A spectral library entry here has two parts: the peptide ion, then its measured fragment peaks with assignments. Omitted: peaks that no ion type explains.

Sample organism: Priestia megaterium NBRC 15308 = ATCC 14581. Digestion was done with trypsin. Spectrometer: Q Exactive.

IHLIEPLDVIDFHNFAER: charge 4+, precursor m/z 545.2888
158.092=75 [y1-NH3]; 175.119=438 [y1]; 183.149=174 [PL-CO internal]; 187.108=469 [DV-CO internal]; 211.144=74 [PL internal]; 215.102=228 [DV internal]
223.155=75 [a2]; 227.102=194 [EP internal]; 227.175=43 [LI internal]; 229.118=78 [LD internal]; 251.150=763 [b2]; 252.109=75 [HN internal]
285.133=226 [FH internal]; 326.171=233 [PLD internal]; 328.186=55 [LDV internal]; 346.224=129 [b3-H2O]; 364.234=940 [b3]; 375.197=107 [y3]
399.180=46 [FHN internal]; 400.163=44 [DFH internal]; 449.322=69 [a4]; 477.318=212 [b4]; 493.277=241 [HLIE internal]; 514.203=42 [DFHN internal]
522.267=278 [y4]; 578.365=110 [a5]; 588.349=57 [b5-H2O]; 606.361=735 [b5]; 619.283=149 [y5-NH3]; 636.309=817 [y5]
681.823=41 [y11 2+]; 703.414=119 [b6]; 773.368=1000 [y6]; 903.414=43 [y7-NH3]; 920.436=716 [y7]; 931.522=53 [b8]
1035.464=711 [y8]; 1148.549=301 [y9]
Posterior probability: 99%

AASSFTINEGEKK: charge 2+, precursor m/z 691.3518
102.055=85 [imm. E]; 115.087=822 [a2]; 120.081=928 [imm. F]; 129.102=1000 [y1-H2O]; 130.086=199 [y1-NH3]; 143.081=702 [b2]
147.076=68 [SS-CO internal]; 147.113=308 [y1]; 157.061=182 [SS-H2O internal]; 159.076=71 [AS internal]; 175.071=100 [SS internal]; 187.071=85 [EG internal]
207.113=275 [SF-CO internal]; 212.103=227 [b3-H2O]; 221.128=58 [FT-CO internal]; 226.083=72 [NE-H2O internal]; 230.112=124 [b3]; 231.114=125 [FT-H2O internal]
235.107=80 [SF internal]; 244.092=195 [NE internal]; 249.123=133 [FT internal]; 275.207=380 [y2]; 299.134=161 [b4-H2O]; 301.114=83 [NEG internal]
315.164=71 [GEK internal]; 430.156=148 [NEGE internal]; 459.748=64 [y8 2+]; 461.270=452 [y4]; 572.300=115 [y5-H2O]; 590.315=204 [y5]
620.309=58 [y11 2+]; 687.331=218 [y6-NH3]; 704.355=729 [y6]; 800.416=65 [y7-NH3]; 817.440=465 [y7]; 900.472=57 [y8-H2O]
901.468=59 [y8-NH3]; 918.486=915 [y8]; 1065.557=123 [y9]; 1152.574=85 [y10]; 1239.617=93 [y11]
Posterior probability: 99%

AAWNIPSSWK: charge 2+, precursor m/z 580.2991
159.092=649 [imm. W]; 272.124=136 [PSS internal]; 333.190=147 [y2]; 420.224=128 [y3]; 443.202=54 [b4]; 489.250=58 [y4-H2O]
507.251=55 [y4]; 511.266=54 [WNIP internal]; 571.794=54 [precursor-NH3 2+]; 586.304=131 [y5-H2O]; 604.310=1000 [y5]; 717.390=156 [y6]
831.436=215 [y7]
Posterior probability: 99%